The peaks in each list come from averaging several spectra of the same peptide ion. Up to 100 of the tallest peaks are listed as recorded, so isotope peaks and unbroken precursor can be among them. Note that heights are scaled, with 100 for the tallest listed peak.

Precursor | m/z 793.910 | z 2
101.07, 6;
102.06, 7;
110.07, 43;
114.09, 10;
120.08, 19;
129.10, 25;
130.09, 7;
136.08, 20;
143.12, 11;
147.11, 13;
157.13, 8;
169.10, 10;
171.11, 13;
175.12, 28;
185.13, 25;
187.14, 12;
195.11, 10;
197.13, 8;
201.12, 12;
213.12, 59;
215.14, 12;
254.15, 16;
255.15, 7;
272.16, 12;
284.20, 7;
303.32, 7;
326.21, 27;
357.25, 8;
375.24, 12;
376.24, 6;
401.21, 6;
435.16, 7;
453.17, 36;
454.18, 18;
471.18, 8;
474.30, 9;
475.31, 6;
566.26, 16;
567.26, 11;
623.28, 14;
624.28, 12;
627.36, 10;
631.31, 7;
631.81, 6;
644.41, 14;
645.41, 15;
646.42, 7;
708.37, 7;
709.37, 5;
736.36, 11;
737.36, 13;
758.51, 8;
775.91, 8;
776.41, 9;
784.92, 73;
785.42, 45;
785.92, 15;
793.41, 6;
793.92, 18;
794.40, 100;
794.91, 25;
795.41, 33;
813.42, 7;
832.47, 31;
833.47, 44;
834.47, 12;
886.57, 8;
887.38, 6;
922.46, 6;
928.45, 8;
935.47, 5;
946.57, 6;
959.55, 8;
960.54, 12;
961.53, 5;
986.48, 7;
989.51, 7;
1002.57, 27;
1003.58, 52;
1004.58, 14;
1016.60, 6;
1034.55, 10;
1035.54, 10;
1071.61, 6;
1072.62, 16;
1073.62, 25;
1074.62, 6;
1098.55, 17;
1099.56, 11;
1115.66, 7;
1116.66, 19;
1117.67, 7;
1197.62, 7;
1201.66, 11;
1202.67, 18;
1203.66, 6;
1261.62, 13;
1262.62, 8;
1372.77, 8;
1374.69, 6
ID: [+42.0106]-VALYGIDYLM[+15.9949]KDK, probability 99%
Modifications: acetylation on the N-terminus and oxidation on M10
Bonds covered: 6 of 12
Taxon: Escherichia coli
Order not shown by the fragments: V1-A2, G5-I6, Y8-D12
Identified fragments: 114.09 a1, 129.10 y1-H2O, 130.09 y1-NH3, 136.08 Imm-Y, 147.11 y1, 185.13 a2, 195.11 b2-H2O, 213.12 b2, 326.21 b3, 631.31 y10^2, 631.81 y10^2 M+1, 784.92 p-H2O^2, 785.42 p-H2O^2 M+1, 785.92 p-H2O^2 M+2, 793.92 p^2, 813.42 y6, 928.45 y7, 1034.55 y9-CH4SO, 1035.54 y9-CH4SO M+1, 1098.55 y9, 1099.56 y9 M+1, 1197.62 y10-CH4SO, 1261.62 y10, 1262.62 y10 M+1, 1374.69 y11

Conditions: The biological material was derived from Escherichia coli. The fragments were produced by HCD.